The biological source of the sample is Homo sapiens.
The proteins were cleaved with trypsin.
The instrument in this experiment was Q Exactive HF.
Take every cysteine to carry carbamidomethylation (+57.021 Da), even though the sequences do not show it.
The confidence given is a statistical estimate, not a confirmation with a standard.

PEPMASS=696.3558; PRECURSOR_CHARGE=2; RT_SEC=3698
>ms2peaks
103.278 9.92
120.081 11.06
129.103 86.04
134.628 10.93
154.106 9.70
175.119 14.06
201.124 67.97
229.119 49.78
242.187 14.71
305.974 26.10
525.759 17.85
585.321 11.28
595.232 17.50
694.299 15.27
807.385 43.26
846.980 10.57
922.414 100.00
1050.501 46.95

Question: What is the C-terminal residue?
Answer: R, that is, arginine.

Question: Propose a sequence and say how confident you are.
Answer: DILKDLVEMCR
Probability: 99%

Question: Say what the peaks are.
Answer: y1 at 175.12 | y4 at 595.23 | y5 at 694.30 | y6 at 807.39 | y7 at 922.41 | y8 at 1050.50 | y8^2+ at 525.76 | b2 at 229.12 | b5 at 585.32 | a2 at 201.12 | LK internal at 242.19

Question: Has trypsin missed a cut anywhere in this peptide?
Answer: After K4; 1 in total.

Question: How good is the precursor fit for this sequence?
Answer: Computed m/z 696.3547, giving +1.6 ppm error.

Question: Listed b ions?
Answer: b2 and b5.

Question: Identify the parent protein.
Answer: Vacuolar protein sorting-associated protein 35 (VPS35, Q96QK1), residues 128 to 138.